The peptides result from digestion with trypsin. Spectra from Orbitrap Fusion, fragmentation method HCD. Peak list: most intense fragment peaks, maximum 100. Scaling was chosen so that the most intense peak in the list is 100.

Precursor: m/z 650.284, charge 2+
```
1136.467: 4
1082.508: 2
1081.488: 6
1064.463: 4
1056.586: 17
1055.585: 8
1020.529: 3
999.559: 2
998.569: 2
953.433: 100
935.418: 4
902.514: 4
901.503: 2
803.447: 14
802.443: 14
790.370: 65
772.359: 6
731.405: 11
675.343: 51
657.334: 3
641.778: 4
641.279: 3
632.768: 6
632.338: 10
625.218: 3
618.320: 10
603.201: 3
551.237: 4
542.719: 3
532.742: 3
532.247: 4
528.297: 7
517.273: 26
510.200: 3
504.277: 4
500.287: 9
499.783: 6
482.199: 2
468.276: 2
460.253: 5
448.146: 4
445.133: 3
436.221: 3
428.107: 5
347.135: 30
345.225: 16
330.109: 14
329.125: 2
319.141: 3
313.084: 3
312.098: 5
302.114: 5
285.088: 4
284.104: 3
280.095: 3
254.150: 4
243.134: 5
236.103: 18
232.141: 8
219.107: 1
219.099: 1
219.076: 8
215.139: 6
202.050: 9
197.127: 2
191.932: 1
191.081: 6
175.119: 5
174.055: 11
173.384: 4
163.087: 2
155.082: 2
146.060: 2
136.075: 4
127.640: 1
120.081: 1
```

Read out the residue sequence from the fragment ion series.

Precursor record: m/z 650.284 | charge 2+ | neutral mass 1298.553 Da.

Reading the y ions from the C-terminus, with water plus a proton (19.018) as the start:
y1 175.119: +156.101 = R
y2 232.141: +57.022 = G
y3 345.225: +113.084 = L/I
y4 460.253: +115.028 = D
y5 517.273: +57.020 = G
y6 618.320: +101.047 = T
y7 675.343: +57.023 = G
y8 790.370: +115.027 = D
y9 953.433: +163.063 = Y
y10 1081.488: +128.055 = Q
Remaining mass between the last y ion and MH+: 218.07 = a gap consistent with A + M(+15.99), or M + S

b series, read from the N-terminus, starting from a proton (1.007):
b2 347.135: +346.128 = a gap consistent with C(+57.02) + W
b3 510.200: +163.065 = Y

Sequence with mass gaps: {218.07}QYDGTGDLGR. Read L as L or I.

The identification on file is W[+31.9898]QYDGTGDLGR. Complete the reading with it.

- W[+31.9898]: calculated 218.069, observed 218.07
Peptide mass: 1298.553 Da (calculated).

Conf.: probable, 90%
Annotation:
953.433	y9
790.370	y8
675.343	y7
347.135	b2
517.273	y5
345.225	y3
330.109	b2-NH3
618.320	y6
232.141	y2
191.081	a1
1081.488	y10
772.359	y8-H2O
460.253	y4
175.119	y1
136.075	immonium Y
1064.463	y10-NH3
532.247	y10-H2O 2+
935.418	y9-H2O
641.778	p-H2O 2+ isotope
510.200	b3
657.334	y7-H2O
319.141	a2
641.279	p-H2O 2+
482.199	a3
329.125	b2-H2O